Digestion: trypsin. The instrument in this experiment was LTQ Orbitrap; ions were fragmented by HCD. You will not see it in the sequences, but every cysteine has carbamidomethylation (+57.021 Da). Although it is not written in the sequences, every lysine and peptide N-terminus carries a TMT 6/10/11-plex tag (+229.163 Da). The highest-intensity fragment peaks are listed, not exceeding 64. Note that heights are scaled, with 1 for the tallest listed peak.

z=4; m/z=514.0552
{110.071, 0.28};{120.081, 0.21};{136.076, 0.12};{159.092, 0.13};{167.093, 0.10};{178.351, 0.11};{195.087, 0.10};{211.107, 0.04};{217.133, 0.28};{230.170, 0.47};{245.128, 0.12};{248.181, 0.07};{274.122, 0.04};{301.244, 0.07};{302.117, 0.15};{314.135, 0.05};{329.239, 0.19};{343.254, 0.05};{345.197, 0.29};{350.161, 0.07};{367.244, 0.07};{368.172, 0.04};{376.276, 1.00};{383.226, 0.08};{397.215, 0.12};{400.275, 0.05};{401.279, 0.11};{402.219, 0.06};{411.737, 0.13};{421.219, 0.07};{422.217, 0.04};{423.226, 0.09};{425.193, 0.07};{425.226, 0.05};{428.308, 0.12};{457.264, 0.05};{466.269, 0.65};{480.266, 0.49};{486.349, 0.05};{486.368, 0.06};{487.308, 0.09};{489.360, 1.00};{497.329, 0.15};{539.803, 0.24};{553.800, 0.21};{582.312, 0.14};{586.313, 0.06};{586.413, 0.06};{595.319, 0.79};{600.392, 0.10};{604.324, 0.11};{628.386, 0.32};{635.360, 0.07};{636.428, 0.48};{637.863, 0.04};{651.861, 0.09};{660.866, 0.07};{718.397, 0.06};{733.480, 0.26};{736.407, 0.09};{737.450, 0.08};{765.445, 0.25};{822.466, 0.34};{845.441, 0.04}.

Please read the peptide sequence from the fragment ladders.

Precursor m/z = 514.0552, charge = 4+, neutral mass = 2052.192 Da.

The y ladder begins at 19.018 (water plus a proton) and is read from the C-terminus:
y1 376.276: +357.258 = K(+229.16)
y2 489.360: +113.084 = L/I
y3 636.428: +147.068 = F
y4 733.480: +97.052 = P
Delta (MH+ - last y): 1319.72 = a gap that this step does not resolve

b series | from N-terminus | start H+ (1.007):
b1 345.197: +344.190 = tentatively D, after taking off the terminal +229.16
b2 402.219: +57.022 = G
b4 628.386: +226.167 = tentatively L/I + L/I
b5 765.445: +137.059 = H
b6 822.466: +57.021 = G

From b 822.466, y 733.480 and the neutral mass: 498.26 = a gap that this step does not resolve

Together the steps give [344.190]G[226.167]HG[498.26]PFLK, with each open stretch written as its mass. Each L may be isoleucine.

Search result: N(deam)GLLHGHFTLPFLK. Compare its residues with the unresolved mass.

Gap 344.190 -> (tmt)-N(deam) (344.190)
Gap 226.167 -> LL (226.168)
Gap 498.26 -> HFTL (498.259)
Peptide mass: 2052.193 Da (calculated).

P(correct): 99%
Peak labels: 110.071 (imm. H); 120.081 (imm. F); 167.093 (int(HG-CO)); 195.087 (int(HG)); 217.133 (int(PF-CO)); 230.170 (intact tag); 245.128 (int(PF)); 345.197 (b1); 367.244 (y4 2+); 376.276 (y1); 383.226 (b5 2+); 402.219 (b2); 411.737 (b6 2+); 480.266 (b7 2+); 487.308 (a3); 489.360 (y2); 553.800 (b8 2+); 595.319 (b9-H2O 2+); 600.392 (a4); 604.324 (b9 2+); 628.386 (b4); 636.428 (y3); 651.861 (b10-H2O 2+); 660.866 (b10 2+); 733.480 (y4); 737.450 (a5); 765.445 (b5); 822.466 (b6)